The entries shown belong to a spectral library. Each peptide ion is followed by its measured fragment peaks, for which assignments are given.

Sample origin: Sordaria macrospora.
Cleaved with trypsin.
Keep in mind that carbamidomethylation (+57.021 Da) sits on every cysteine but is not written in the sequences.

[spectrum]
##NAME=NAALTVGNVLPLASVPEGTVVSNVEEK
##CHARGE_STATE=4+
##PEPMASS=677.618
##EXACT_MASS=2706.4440
186.077: 71
211.144: 121 int. LP
226.118: 132
227.101: 56 int. PE
246.124: 45
256.145: 83
257.124: 130 b3
266.150: 41
274.119: 91
276.155: 40 y2
282.181: 145 int. PLA
284.141: 128
351.202: 157
355.161: 215
367.160: 69
369.214: 110 int. PLAS
370.209: 59 b4
379.234: 94
385.174: 46 int. PEGT
387.186: 38 y3-H2O
403.161: 80
439.230: 44
440.286: 45
450.271: 161
453.250: 72 b5-H2O
466.227: 36
468.282: 97 int. PLASV
471.256: 66 b5
472.245: 42
475.226: 157
484.238: 36 int. PEGTV
502.229: 59
546.263: 453
552.316: 94 b6-H2O
570.331: 35
587.281: 43 y11-NH3++
603.258: 46
618.310: 77 y5
659.346: 407
705.341: 410 y6
716.339: 61
723.375: 60 b8-H2O
724.365: 67 b8-NH3
734.350: 60
741.390: 141 b8
804.408: 570 y7
822.447: 68 b9-H2O
823.434: 119 b9-NH3
834.436: 65
840.457: 334 b9
845.426: 180
883.452: 36
903.477: 81 y8
935.522: 36 b10-H2O
942.475: 912
953.537: 35 b10
1061.546: 159 y10
1071.515: 147
1088.499: 36
1190.582: 50 y11
1269.633: 261 y12-H2O
1287.641: 1000 y12
1296.631: 158
1754.896: 50
Confidence in the match: 0.99

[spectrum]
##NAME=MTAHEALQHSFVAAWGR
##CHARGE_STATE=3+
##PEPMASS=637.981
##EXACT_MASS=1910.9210
143.081: 138
147.113: 100
160.078: 139
171.113: 64
175.119: 286 y1
191.085: 133
196.144: 173
197.128: 178
199.108: 114
205.099: 70 a2
209.102: 101
209.138: 172
214.154: 354
215.084: 90 b2-H2O
224.140: 98
230.113: 121
233.095: 63 b2
233.132: 145
237.135: 151
242.150: 132 int. VAA
261.127: 98
262.119: 105
290.113: 132
326.171: 120
343.197: 100
389.215: 174 int. FVAA
418.215: 68 y3
454.229: 102
489.255: 184 y4
524.256: 113
529.295: 401
543.357: 78
554.258: 117
560.293: 378 y5
561.268: 410
614.397: 132
620.308: 116
629.316: 475
632.309: 140 prec-NH3+++
650.304: 62
659.360: 436 y6
692.303: 557
736.872: 72
743.438: 168
754.351: 161 b7
781.361: 71
805.389: 591
806.426: 613 y7
840.920: 93
859.492: 373
882.412: 392 b8
893.457: 760 y8
916.416: 131
933.446: 250
944.529: 79
960.531: 215
986.525: 402
1015.583: 97
1019.463: 114 b9
1030.511: 253 y9
1034.492: 1000
1057.592: 283
1063.469: 96
1088.482: 105 b10-H2O
Confidence in the match: 0.99

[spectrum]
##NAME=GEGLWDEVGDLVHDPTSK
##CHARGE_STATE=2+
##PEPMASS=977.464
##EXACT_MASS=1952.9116
136.074: 28
143.118: 46
147.113: 43 y1
159.092: 228 Imm-W
187.071: 107 b2
234.145: 138 y2
244.092: 396 b3
253.093: 46 int. HD
255.134: 40
272.171: 169
277.117: 31
286.140: 25 int. EVG
302.113: 50 int. WD
312.158: 30
329.181: 379 a4
335.192: 31 y3
344.150: 24
352.161: 24 int. VHD
357.177: 132 b4
358.868: 29
414.233: 89 y4-H2O
415.197: 43 int. LWD
431.152: 57 int. WDE
432.245: 930 y4
454.196: 30
465.246: 33 int. DLVH
498.233: 46
515.263: 122 a5
525.244: 32 b5-H2O
530.226: 34 int. WDEV
543.255: 162 b5
547.271: 184 y5
580.263: 33
583.247: 32
601.258: 43
630.287: 40 a6
637.294: 164
640.267: 54 b6-H2O
658.278: 44 b6
684.332: 467 y6
736.358: 106
759.345: 34
769.314: 54 b7-H2O
783.394: 150 y7
787.317: 83 b7
799.377: 123 y14++
825.330: 40
865.407: 52
886.386: 65 b8
896.487: 192 y8
980.425: 162
1011.495: 161
1050.508: 68
1068.290: 34
1068.529: 1000 y10
1166.506: 182
1167.599: 588 y11
1278.602: 58
1296.643: 359 y12
1394.613: 39
1407.654: 94 b13
1411.669: 599 y13
1522.681: 325 b14
1597.733: 376
Confidence in the match: 0.99